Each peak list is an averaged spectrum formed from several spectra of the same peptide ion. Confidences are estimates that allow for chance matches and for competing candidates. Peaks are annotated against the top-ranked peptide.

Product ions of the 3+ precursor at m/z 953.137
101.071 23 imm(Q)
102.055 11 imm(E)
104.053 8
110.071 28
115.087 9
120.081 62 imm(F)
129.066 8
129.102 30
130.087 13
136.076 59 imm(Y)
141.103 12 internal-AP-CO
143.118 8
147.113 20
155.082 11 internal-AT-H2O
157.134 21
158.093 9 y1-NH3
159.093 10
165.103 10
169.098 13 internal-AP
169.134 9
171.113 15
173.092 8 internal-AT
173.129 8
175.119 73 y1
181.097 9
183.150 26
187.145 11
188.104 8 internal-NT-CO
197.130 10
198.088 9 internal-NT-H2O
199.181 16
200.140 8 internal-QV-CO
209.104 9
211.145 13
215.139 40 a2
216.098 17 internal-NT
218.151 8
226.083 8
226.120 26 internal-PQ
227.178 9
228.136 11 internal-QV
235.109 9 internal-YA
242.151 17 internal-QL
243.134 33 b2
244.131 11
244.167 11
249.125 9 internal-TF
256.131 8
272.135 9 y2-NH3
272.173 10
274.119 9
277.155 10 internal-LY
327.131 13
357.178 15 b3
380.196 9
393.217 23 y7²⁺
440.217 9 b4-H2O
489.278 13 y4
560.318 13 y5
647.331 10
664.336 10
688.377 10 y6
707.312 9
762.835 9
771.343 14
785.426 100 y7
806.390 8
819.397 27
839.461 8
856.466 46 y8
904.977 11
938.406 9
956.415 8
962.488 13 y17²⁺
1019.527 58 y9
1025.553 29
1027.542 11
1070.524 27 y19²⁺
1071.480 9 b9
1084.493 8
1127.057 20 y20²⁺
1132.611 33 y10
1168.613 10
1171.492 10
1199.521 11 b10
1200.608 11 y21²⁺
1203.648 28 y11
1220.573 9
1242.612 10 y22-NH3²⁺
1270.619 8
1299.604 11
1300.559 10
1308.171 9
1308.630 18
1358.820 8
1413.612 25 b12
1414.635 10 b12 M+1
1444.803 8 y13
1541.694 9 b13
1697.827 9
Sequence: IENTFLSEDQVDQLALYAPQATVNR with a sodium ion in place of a proton (+21.982 Da) (unlocalised) (99%)
Source protein: Aspartate carbamoyltransferase regulatory chain (pyrI, P0A7F3)

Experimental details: This one is from Escherichia coli. Peptides were fragmented with HCD.